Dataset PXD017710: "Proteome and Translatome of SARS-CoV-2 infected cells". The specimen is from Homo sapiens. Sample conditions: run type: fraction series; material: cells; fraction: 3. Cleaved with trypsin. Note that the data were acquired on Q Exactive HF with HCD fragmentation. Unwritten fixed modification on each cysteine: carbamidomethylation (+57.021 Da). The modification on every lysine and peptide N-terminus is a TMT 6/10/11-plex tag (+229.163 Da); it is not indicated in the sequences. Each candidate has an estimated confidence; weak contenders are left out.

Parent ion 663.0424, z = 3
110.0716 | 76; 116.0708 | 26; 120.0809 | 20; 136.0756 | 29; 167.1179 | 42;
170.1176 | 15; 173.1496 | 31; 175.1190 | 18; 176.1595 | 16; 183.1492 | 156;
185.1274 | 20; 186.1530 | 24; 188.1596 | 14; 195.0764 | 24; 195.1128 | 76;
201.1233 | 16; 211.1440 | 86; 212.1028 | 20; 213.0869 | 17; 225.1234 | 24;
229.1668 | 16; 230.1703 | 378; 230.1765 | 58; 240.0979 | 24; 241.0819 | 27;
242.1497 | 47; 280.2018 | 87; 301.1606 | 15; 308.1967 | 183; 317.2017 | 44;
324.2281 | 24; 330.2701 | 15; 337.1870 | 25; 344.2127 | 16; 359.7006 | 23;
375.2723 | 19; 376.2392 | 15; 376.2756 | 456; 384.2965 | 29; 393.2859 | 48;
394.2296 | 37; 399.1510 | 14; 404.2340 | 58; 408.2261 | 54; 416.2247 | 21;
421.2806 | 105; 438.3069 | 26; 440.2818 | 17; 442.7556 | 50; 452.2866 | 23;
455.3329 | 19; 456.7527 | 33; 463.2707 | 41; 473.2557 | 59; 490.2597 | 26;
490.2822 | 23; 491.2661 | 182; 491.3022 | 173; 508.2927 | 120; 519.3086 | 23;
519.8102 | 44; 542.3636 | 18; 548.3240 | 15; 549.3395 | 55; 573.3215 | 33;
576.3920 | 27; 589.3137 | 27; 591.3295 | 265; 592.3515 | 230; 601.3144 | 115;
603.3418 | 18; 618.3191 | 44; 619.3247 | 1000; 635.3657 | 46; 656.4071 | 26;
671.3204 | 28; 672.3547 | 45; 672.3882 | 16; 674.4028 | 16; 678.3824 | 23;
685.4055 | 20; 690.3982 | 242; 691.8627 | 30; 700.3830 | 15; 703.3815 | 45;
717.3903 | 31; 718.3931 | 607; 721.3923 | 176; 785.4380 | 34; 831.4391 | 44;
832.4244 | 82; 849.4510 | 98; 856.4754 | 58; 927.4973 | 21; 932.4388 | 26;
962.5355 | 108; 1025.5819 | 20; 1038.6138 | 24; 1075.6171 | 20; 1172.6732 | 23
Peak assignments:
ion	m/z
y(1)	376.2756
y(2)	491.3022
y(3)	592.3515
y(4)	721.3923
y(5)	849.4510
y(6)	962.5355
y(7)	1075.6171
y(8)	1172.6732
y(9) 2+	635.3657
b(1)	317.2017
b(2)	404.2340
b(3)	491.2661
b(4)	619.3247
b(5)	718.3931
b(8)	1025.5819
y(4)-H2O	703.3815
y(5)-H2O	831.4391
y(5)-NH3	832.4244
y(5)-H2O 2+	416.2247
b(3)-H2O	473.2557
b(4)-H2O	601.3144
b(5)-H2O	700.3830
a(2)	376.2392
a(3)	463.2707
a(4)	591.3295
a(5)	690.3982
int. PP-CO	167.1179
int. PI-CO	183.1492
int. PP	195.1128
int. PI	211.1440
int. LQ	242.1497
int. PPI	308.1967
int. PIL	324.2281
int. PPIL	421.2806
int. PILQ	452.2866
int. PPILQ	549.3395
int. PPILQE	678.3824
whole tag	230.1703
Peptide call: SSSQVPPILQETDK (very strong)
PTMs: only the fixed ones | Error: +0.7 ppm | Share of listed intensity explained: 75% | From protein: Protein LYRIC (MTDH, Q86UE4) | Residues whose order the peaks leave open: none